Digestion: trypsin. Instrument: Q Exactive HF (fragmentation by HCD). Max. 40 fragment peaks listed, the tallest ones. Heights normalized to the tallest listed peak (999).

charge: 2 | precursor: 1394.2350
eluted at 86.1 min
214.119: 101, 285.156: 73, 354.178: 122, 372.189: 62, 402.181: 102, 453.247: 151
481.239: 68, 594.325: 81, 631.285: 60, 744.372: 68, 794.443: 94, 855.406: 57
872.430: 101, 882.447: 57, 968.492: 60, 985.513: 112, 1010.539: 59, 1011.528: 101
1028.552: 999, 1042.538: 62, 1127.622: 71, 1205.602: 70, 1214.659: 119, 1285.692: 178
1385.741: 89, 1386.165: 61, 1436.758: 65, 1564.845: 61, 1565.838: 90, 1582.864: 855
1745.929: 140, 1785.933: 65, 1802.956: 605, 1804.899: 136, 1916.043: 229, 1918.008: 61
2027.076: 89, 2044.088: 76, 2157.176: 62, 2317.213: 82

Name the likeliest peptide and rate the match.
  NVASVC[Carbamidomethyl]LQIGYPTVASVPHSIINGYK - 99%

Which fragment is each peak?
1028.552 y9; 1582.864 y15; 1802.956 y17; 1916.043 y18; 1285.692 y12; 453.247 b5-H2O; 1745.929 y16; 354.178 b4-H2O; 1214.659 y11; 985.513 b9; 402.181 int C[Carbamidomethyl]LQ; 214.119 b2; 872.430 b8; 1011.528 y9-NH3; 794.443 y7; 1565.838 y15-NH3; 2027.076 y19-NH3; 2317.213 y21; 594.325 y5; 2044.088 y19; 285.156 b3; 1127.622 y10; 1205.602 b11; 481.239 y4; 744.372 b7; 1785.933 y17-NH3; 2157.176 y20; 372.189 b4; 1042.538 b10; 1564.845 y15-H2O; 631.285 b6; 968.492 b9-NH3; 1010.539 y9-H2O; 855.406 b8-NH3

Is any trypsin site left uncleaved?
The peptide contains none.